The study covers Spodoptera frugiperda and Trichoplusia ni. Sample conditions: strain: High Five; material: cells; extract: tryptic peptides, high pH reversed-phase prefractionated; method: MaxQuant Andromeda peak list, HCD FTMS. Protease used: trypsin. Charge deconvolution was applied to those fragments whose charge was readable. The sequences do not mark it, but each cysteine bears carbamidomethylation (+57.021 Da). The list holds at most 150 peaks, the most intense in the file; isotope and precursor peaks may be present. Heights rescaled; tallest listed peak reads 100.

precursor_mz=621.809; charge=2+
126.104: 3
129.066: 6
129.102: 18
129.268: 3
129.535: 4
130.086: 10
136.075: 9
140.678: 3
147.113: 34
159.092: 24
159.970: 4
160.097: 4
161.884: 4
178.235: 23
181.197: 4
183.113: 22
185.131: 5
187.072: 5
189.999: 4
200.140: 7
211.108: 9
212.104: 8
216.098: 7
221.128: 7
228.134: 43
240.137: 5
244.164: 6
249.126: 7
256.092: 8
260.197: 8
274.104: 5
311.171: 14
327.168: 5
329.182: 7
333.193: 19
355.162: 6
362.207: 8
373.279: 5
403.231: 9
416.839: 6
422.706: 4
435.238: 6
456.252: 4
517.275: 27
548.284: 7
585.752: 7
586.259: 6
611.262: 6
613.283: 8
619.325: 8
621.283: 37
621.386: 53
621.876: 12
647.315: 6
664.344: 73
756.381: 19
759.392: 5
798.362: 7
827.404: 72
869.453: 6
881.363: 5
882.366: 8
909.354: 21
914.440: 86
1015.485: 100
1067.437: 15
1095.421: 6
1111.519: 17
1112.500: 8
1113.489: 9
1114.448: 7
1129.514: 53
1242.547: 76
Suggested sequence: INTSYFNNAAK (confidence 0.99)
Formula: C55H83N15O18 | Theoretical neutral mass: 1241.6041 Da | Protein match: Uncharacterized protein LOC113502566 (LOC113502566, A0A7E5WI07) | Position in protein: 25-35
Ions assigned:
mz,ion
129.102,y1-H2O
130.086,y1-NH3
136.075,Imm-Y
147.113,y1
200.140,a2
211.108,b2-NH3
216.098,int(NT)
228.134,b2
311.171,b3-H2O
329.182,b3
403.231,y4
517.275,y5
647.315,y6-NH3
664.344,y6
827.404,y7
914.440,y8
1015.485,y9
1111.519,y10-H2O
1112.500,y10-NH3